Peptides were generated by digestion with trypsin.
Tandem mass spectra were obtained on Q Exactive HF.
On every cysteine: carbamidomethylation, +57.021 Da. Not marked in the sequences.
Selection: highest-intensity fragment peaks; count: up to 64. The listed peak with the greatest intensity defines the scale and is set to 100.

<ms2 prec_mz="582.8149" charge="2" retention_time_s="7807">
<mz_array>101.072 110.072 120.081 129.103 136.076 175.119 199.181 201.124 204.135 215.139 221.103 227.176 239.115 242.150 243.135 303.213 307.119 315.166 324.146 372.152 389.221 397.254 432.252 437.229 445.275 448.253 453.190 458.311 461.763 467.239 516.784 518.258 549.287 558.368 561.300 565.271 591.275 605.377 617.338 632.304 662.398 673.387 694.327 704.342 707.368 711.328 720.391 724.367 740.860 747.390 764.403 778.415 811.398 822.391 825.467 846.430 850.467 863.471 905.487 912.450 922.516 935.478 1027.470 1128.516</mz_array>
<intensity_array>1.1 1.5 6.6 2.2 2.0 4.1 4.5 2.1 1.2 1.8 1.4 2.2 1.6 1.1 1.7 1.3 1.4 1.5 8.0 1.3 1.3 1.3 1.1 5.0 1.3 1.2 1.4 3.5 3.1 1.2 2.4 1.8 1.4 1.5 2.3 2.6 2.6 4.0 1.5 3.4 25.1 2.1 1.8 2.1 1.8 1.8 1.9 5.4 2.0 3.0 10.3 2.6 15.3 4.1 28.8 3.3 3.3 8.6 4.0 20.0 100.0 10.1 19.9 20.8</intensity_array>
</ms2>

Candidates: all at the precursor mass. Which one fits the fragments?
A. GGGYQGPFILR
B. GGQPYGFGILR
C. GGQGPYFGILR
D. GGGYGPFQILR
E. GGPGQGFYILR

B. How many b and y ions match? 1 for A, 7 for B, 5 for C, 1 for D and 1 for E.

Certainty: 0.99
Fragment matches:
101.072 imm. Q
120.081 imm. F
136.076 imm. Y
175.119 y1
199.181 IL-CO internal
227.176 IL internal
458.311 y4
461.763 y8++
605.377 y5
662.398 y6
825.467 y7
905.487 y8-NH3
922.516 y8